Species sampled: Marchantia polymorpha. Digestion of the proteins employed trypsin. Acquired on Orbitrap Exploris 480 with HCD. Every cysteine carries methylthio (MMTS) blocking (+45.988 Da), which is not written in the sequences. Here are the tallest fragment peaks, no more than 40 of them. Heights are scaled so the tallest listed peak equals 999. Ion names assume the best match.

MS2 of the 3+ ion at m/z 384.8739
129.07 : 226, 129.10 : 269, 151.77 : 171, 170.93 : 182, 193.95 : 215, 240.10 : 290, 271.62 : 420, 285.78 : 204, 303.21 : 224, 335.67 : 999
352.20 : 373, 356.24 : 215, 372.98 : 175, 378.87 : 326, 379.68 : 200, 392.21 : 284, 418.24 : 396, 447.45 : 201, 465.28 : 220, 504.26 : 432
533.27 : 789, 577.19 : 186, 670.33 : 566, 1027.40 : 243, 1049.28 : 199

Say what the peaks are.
{"303.21": "y2 +RK", "418.24": "y3 +D", "533.27": "y4 +D", "670.33": "y5 +H", "335.67": "y5^2+", "392.21": "y6^2+ +L", "129.10": "y1-H2O", "504.26": "y8-NH3^2+", "240.10": "b2-NH3", "352.20": "b3-H2O", "465.28": "b4-H2O", "378.87": "precursor-H2O^3+"}

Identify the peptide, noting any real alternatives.
QQLLHDDRK
Reliability: almost certain

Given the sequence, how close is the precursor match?
Referenced to the computed m/z of 384.8755, the error is -4.2 ppm.